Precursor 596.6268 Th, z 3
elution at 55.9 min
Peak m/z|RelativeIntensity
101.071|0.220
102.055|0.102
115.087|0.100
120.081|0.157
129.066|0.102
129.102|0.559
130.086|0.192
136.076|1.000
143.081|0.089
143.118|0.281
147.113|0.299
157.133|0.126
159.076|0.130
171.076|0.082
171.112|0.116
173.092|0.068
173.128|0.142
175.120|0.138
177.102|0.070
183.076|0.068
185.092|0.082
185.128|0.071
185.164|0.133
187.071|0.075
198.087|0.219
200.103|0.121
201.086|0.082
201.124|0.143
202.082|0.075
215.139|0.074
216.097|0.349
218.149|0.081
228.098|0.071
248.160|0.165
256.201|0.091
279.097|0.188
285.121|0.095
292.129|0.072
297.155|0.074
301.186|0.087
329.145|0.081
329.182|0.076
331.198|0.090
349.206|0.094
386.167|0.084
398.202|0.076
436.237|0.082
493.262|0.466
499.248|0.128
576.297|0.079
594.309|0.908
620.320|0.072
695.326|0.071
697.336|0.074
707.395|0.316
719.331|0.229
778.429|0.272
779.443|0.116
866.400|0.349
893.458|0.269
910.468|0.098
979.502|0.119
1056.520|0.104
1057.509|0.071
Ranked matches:
- LSNTTSQYDALTGSTTK, 99%
Chemical formula: C74H122N20O31
Calculated monoisotopic mass: 1786.8585 Da
Precursor mass error: +0.0 ppm
Matched intensity: 66%
Cleavages seen: 11 of 16
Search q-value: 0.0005
Protein: Uncharacterized protein (D9Q98_008305, A0A9D4TGG3)
Location: 86-102
Organism: Chlorella vulgaris
Interpreted peaks:
m/z 147.113: y1
m/z 248.160: y2
m/z 349.206: y3
m/z 436.237: y4
m/z 493.262: y5
m/z 594.309: y6
m/z 707.395: y7
m/z 778.429: y8
m/z 893.458: y9
m/z 1056.520: y10
m/z 201.124: b2
m/z 129.102: y1-H2O
m/z 130.086: y1-NH3
m/z 331.198: y3-H2O
m/z 576.297: y6-H2O
m/z 297.155: b3-H2O
m/z 398.202: b4-H2O
m/z 499.248: b5-H2O
m/z 173.128: a2
m/z 157.133: internal AL-CO
m/z 159.076: internal TG
m/z 185.128: internal AL
m/z 187.071: internal DA
m/z 198.087: internal NT-H2O
m/z 202.082: internal SN
m/z 215.139: internal LT
m/z 216.097: internal NT
m/z 279.097: internal YD
m/z 292.129: internal QY
m/z 101.071: Q immonium
m/z 136.076: Y immonium

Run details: Species: Chlorella vulgaris. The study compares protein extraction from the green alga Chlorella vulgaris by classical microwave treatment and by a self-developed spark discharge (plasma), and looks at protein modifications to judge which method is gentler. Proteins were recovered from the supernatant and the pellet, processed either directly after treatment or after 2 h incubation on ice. Digestion of the proteins employed trypsin. Acquisition details: instrument Q Exactive, fragmentation HCD.